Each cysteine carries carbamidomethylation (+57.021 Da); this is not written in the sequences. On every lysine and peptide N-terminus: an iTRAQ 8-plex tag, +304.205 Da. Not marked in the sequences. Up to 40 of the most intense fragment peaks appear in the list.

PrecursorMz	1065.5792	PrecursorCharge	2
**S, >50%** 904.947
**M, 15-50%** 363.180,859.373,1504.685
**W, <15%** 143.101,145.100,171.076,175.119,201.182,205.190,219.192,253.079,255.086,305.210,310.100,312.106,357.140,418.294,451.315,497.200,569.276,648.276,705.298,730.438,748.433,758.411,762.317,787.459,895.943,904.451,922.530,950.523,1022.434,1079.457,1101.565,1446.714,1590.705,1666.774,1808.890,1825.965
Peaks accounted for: 451.315 is y1 +K | 418.294 is b1 +L | 748.433 is b4 +CGI | 1101.565 is b7 +HTD | 305.210 is tag ion
Peptide: LCGIHTDHAEQIK
Assignment confidence: 0.90
Not ruled out: n/a
Mods: only the fixed ones; Molecular formula: C78[13C]14H152N26[15N]2O27S; Precursor mass error: -3.5 ppm; Matched intensity: 4%; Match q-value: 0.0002; Order not fixed by the main ion series: C2-I4, H5-D7, H8-I12

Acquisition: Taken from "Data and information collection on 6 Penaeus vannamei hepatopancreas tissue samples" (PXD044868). The sample comes from Penaeus vannamei. The peptides come from proteins digested with trypsin. What were the spectra measured on? Q Exactive HF.